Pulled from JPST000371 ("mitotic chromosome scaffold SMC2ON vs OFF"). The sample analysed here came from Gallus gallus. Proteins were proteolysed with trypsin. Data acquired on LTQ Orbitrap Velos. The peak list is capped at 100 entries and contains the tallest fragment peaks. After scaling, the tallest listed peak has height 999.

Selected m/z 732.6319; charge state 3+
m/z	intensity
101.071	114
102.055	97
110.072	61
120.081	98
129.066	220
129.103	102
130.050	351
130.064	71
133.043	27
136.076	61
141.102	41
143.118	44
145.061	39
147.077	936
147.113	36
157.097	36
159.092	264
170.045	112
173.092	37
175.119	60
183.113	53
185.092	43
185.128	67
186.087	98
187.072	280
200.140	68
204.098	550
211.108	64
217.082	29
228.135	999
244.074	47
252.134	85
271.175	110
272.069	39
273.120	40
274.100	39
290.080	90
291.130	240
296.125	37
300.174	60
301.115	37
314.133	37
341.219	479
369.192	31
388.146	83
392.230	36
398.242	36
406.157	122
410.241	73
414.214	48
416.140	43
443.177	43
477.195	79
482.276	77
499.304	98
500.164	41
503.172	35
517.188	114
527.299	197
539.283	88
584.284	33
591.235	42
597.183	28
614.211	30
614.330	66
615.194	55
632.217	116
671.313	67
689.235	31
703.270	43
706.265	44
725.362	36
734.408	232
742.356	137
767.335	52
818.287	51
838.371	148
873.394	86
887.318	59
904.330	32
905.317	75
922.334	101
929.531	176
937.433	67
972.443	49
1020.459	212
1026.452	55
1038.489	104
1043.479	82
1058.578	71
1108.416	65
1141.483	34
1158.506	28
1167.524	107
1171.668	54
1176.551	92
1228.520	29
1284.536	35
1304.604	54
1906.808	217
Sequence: EC[+57.0215]PSEEC[+57.0215]GAGVFMASHFDR[+10.0083] (confidence 90%)
Mods: carbamidomethylation on C2, carbamidomethylation on C7 and a heavy SILAC label on R19; Theoretical neutral mass: 2194.8746 Da; Mass error: -0.3 ppm; Matched intensity: 13%; Bonds covered: 9 of 18; Source protein: Ubiquitin-ribosomal protein eS31 fusion protein (RPS27A, P79781); Neutral mass: 2194.874 Da; Residues the ladder does not order: E1-C2, P3-C7, G8-A9, G10-V11, H16-D18
Peak annotations: 102.055 a1 | 110.072 immonium H | 120.081 immonium F | 133.043 immonium C(cam) | 185.128 y1 | 272.069 b2-H2O | 290.080 b2 | 584.284 y4 | 671.313 y5 | 742.356 y6 | 873.394 y7 | 1020.459 y8 | 1176.551 y10 | 1304.604 y12 | 1906.808 y17